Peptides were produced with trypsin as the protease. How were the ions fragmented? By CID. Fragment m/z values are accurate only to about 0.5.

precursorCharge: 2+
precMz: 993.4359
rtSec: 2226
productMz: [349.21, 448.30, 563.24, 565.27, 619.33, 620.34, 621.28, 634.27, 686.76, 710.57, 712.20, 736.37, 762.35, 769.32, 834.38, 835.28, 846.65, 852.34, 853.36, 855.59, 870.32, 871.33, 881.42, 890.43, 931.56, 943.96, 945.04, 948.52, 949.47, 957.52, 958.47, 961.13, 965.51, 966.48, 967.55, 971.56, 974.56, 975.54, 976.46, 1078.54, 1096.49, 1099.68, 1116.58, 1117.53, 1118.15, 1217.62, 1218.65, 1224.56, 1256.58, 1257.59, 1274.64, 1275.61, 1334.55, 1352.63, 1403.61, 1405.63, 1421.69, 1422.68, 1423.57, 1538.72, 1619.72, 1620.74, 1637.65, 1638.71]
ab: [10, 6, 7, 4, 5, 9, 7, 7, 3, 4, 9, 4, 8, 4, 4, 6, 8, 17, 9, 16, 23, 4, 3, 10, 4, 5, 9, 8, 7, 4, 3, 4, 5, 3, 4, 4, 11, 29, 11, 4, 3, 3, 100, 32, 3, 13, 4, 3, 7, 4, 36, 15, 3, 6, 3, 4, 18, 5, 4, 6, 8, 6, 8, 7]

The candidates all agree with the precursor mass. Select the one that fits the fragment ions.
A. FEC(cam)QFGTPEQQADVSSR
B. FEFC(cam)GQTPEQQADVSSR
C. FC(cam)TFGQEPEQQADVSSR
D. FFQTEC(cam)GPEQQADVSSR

FEC(cam)QFGTPEQQADVSSR, candidate A. b and y ions that find a matching peak: 22 for A, 18 for B, 15 for C and 16 for D.

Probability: 99%
Interpreted peaks:
* 349.21 = y(3)
* 448.30 = y(4)
* 563.24 = y(5)
* 565.27 = b(4)
* 634.27 = y(6)
* 712.20 = b(5)
* 762.35 = y(7)
* 769.32 = b(6)
* 852.34 = b(7)-H2O
* 855.59 = y(15)++
* 870.32 = b(7)
* 871.33 = b(7) 13C
* 890.43 = y(8)
* 1078.54 = b(9)-H2O
* 1096.49 = b(9)
* 1116.58 = y(10)
* 1117.53 = y(10) 13C
* 1217.62 = y(11)
* 1218.65 = y(11) 13C
* 1224.56 = b(10)
* 1256.58 = y(12)-H2O
* 1274.64 = y(12)
* 1275.61 = y(12) 13C
* 1334.55 = b(11)-H2O
* 1352.63 = b(11)
* 1403.61 = y(13)-H2O
* 1405.63 = b(12)-H2O
* 1421.69 = y(13)
* 1422.68 = y(13) 13C
* 1423.57 = b(12)
* 1538.72 = b(13)
* 1619.72 = b(14)-H2O
* 1637.65 = b(14)
* 1638.71 = b(14) 13C